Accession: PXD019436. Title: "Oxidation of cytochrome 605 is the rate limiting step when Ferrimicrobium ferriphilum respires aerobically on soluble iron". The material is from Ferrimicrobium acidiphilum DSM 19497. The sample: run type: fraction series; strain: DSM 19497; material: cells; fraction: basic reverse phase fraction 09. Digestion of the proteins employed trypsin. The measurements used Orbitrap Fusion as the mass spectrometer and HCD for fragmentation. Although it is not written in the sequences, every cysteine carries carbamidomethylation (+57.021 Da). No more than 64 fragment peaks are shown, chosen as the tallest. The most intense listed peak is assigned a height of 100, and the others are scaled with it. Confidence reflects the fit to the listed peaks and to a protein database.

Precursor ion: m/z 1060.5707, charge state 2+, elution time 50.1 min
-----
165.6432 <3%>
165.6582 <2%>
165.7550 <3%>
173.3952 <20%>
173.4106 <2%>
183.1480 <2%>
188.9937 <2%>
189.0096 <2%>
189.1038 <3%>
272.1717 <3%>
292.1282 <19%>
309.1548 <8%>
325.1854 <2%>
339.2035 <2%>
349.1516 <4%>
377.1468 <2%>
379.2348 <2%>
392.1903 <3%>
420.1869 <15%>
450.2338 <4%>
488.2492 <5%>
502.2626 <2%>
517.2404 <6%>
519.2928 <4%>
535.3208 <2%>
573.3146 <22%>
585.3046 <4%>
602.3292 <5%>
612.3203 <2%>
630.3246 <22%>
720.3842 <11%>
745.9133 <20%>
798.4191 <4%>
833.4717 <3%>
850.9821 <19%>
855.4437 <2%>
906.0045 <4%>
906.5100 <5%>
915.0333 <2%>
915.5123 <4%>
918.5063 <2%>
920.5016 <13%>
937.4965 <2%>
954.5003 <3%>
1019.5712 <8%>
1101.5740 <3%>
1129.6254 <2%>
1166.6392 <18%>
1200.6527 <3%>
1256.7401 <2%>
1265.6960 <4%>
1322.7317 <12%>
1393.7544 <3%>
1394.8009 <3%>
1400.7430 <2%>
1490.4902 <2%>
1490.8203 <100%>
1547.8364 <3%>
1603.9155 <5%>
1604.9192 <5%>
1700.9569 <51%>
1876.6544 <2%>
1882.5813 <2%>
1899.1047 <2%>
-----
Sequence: AGYQPLPAGVFVSLFPGFPR (prob. 99%)
Theoretical neutral mass: 2119.1255 Da; Mass error: +0.6 ppm; Explained intensity: 81%; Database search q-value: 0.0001; Source protein: (S)-3-amino-2-methylpropionate transaminase (davT1, A0A0D8FYL7); Protein's organism: Ferrimicrobium acidiphilum; Neutral mass: 2119.127 Da; Residues the ladder does not order: A1-Y3, P16-F18, P19-R20
Peak annotations:
272.17: y2
573.31: y5
720.38: y6
833.47: y7
920.50: y8
1019.57: y9
1166.64: y10
1265.70: y11
1322.73: y12
1393.75: y13
1490.82: y14
745.91: y14++
1603.92: y15
1700.96: y16
850.98: y16++
292.13: b3
420.19: b4
517.24: b5
630.32: b6
798.42: b8
855.44: b9
954.50: b10
1101.57: b11
1200.65: b12
1400.74: b14
1547.84: b15
906.00: y17-H2O++
906.51: y17-NH3++
612.32: b6-H2O
937.50: b10-NH3
602.33: a6
325.19: int(PAGV)
339.20: int(QPL)
349.15: int(GYQ)
379.23: int(PLPA)
1604.92: y15 13C